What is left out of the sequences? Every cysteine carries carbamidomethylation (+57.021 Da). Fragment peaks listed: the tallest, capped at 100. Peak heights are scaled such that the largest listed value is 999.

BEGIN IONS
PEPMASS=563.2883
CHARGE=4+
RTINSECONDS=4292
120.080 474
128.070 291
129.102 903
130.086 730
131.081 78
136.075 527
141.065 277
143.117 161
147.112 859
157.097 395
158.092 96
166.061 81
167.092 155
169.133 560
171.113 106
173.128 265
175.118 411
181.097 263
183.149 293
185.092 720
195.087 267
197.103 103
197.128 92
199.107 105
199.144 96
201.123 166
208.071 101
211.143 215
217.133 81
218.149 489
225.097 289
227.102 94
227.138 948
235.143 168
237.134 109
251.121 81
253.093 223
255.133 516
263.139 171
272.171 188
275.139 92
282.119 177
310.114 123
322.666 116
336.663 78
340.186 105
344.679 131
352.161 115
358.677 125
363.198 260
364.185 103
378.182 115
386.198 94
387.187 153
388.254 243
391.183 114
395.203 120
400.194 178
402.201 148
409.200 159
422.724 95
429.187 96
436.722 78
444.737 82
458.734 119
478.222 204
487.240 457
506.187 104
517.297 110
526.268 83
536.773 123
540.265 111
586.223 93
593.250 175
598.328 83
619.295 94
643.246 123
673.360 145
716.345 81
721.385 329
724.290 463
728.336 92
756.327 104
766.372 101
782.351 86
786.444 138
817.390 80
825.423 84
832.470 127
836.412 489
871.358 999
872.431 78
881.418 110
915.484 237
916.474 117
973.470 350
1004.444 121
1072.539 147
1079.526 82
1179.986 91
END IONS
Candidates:
#1 [Delta:H(2)C(2)]-TGISHGHTVYVVHDGFEGLAK | 0.80
#2 anything else | 0.20
Neutral mass: 2249.124 Da
Interpreted peaks: F immonium at 120.080 | b1 at 128.070 | y1-H2O at 129.102 | y1-NH3 at 130.086 | Y immonium at 136.075 | y1 at 147.112 | a2 at 157.097 | b2 at 185.092 | y2-NH3 at 201.123 | y2 at 218.149 | internal SHG at 282.119 | internal HDG at 310.114 | internal VHD at 352.161 | b7++ at 358.677 | internal TVY at 364.185 | y4 at 388.254 | internal GISH at 395.203 | b8-H2O++ at 400.194 | b8++ at 409.200 | b9++ at 458.734 | y9++ at 487.240 | y5 at 517.297 | y10++ at 536.773 | b10++ at 540.265 | b7 at 716.345 | y7 at 721.385 | b8 at 817.390 | y8 at 836.412 | y9 at 973.470 | y10 at 1072.539 | b10 at 1079.526

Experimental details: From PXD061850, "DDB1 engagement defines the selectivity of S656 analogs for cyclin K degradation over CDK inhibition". organism=Homo sapiens. The sample: strain: OCI-AML5; material: cells. The peptides come from proteins digested with trypsin. Measured on Q Exactive HF (HCD).